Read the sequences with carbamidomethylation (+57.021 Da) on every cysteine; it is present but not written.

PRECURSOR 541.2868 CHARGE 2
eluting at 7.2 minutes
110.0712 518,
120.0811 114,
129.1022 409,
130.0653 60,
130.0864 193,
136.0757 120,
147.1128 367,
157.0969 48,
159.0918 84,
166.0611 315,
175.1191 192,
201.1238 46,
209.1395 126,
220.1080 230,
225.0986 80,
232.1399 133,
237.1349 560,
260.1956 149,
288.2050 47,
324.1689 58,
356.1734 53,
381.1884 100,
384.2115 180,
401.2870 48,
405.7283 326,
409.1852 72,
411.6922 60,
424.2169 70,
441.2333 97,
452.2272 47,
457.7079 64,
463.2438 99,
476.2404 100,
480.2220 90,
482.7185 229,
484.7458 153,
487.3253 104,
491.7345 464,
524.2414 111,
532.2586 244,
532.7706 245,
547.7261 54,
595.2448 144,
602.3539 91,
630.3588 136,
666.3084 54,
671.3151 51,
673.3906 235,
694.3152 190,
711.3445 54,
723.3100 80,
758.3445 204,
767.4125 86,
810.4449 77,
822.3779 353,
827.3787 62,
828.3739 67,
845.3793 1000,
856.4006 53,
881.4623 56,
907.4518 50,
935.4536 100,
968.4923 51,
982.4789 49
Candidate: VGDHADVQIK (confidence 99%)
Chemical formula: C46H76N14O16
Monoisotopic mass: 1080.5564 Da
Error: +2.5 ppm
Explained intensity: 41%
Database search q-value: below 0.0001
Source protein: H1.0 linker histone (LOC118287506, A0A2U9CLR0)
Neutral mass: 1080.559 Da
Peak assignments:
110.0712  Imm-H
129.1022  a2
147.1128  y1
822.3779  b8
405.7283  y7²⁺
532.7706  parent-NH3²⁺
673.3906  y6
130.0864  y1-NH3
694.3152  b7
260.1956  y2
595.2448  b6
487.3253  y4
381.1884  a4
935.4536  b9
463.2438  y8²⁺
602.3539  y5
480.2220  b5
810.4449  y7
409.1852  b4
411.6922  b8²⁺
907.4518  y8-H2O
982.4789  y9
157.0969  b2
452.2272  a5
Likely also present: VHSSYFEGR/2 at m/z 541.26, with y1 175.1191, y2 232.1399, b2 237.1349, b3 324.1689, y5 671.3151, y6 758.3445, y7 845.3793

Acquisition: Origin (species): Scophthalmus maximus. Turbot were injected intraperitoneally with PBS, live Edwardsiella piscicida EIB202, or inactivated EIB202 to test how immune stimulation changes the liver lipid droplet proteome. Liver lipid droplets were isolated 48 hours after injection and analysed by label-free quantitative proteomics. Liver homogenised in sucrose buffer, lipid droplets purified by ultracentrifugation and washing, proteins extracted; 4D label-free LC-MS/MS on Q Exactive HF. Experimental condition: material: liver lipid droplets; time: 48 hours post-injection; treatment: PBS injection (control). Digest: trypsin. How were the spectra acquired? On Q Exactive HF, using HCD.